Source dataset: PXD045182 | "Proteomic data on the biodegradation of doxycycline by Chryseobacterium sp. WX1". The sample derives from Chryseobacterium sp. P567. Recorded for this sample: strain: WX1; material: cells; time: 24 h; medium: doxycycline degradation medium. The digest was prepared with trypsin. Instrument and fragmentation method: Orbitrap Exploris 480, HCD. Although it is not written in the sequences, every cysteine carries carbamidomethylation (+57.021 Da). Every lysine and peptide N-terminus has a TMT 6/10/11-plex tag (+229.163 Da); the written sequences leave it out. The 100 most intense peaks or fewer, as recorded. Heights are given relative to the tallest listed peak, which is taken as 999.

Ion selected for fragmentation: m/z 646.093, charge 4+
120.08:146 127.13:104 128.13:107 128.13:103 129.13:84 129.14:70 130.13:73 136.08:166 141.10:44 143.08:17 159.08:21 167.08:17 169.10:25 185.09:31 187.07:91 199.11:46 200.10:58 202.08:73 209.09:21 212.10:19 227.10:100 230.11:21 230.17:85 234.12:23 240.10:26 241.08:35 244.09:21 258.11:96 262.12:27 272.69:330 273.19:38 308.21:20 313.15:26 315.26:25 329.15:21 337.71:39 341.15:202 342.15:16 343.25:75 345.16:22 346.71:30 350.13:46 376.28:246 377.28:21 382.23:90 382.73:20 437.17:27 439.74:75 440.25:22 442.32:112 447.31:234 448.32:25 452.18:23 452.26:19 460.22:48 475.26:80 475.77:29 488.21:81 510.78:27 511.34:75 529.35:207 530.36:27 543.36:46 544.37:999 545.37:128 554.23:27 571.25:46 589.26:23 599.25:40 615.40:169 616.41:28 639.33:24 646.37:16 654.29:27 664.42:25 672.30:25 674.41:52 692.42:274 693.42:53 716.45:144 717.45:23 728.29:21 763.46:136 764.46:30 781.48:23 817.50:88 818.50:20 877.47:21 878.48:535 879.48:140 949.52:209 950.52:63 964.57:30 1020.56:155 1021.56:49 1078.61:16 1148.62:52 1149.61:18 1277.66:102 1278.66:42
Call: IVSYADAAQEPENFTTAPAK
ID confidence: 0.99
Other candidates: -
Modified residues: only the fixed ones
Elemental formula: C110[13C]8H183N25[15N]2O37
Backbone bonds with an ion: 18 of 19
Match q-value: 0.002
Observed mass: 2580.343 Da
Stretches of unproven order: P11-E12
Labelled peaks: 376.28 (y1), 447.31 (y2), 544.37 (y3), 272.69 (y3 2+), 615.40 (y4), 308.21 (y4 2+), 716.45 (y5), 817.50 (y6), 964.57 (y7), 1078.61 (y8), 343.25 (b1), 442.32 (b2), 529.35 (b3), 692.42 (b4), 763.46 (b5), 878.48 (b6), 949.52 (b7), 1020.56 (b8), 1148.62 (b9), 1277.66 (b10), 511.34 (b3-H2O), 674.41 (b4-H2O), 315.26 (a1), 664.42 (a4), 141.10 (AP-CO internal), 143.08 (AA internal), 159.08 (AD-CO internal), 169.10 (AP internal), 187.07 (AD internal), 199.11 (EP-CO internal), 200.10 (AQ internal), 209.09 (EP-H2O internal), 227.10 (EP internal), 230.11 (QE-CO internal), 234.12 (NF-CO internal), 240.10 (QE-H2O internal), 244.09 (EN internal), 258.11 (QE internal), 262.12 (NF internal), 329.15 (AQE internal), 341.15 (PEN internal), 350.13 (YAD internal), 437.17 (SYAD internal), 488.21 (PENF internal), 589.26 (PENFT internal), 120.08 (imm. F), 136.08 (imm. Y), 230.17 (tag ion), 127.13 (tag reporter), 128.13 (tag reporter), 128.13 (tag reporter), 129.13 (tag reporter), 129.14 (tag reporter), 130.13 (tag reporter), 273.19 (y3 2+ isotope), 342.15 (PEN internal isotope), 377.28 (y1 isotope), 448.32 (y2 isotope), 530.36 (b3 isotope), 545.37 (y3 isotope), 616.41 (y4 isotope), 693.42 (b4 isotope), 717.45 (y5 isotope), 764.46 (b5 isotope), 818.50 (y6 isotope), 879.48 (b6 isotope), 950.52 (b7 isotope), 1021.56 (b8 isotope), 1149.61 (b9 isotope), 1278.66 (b10 isotope)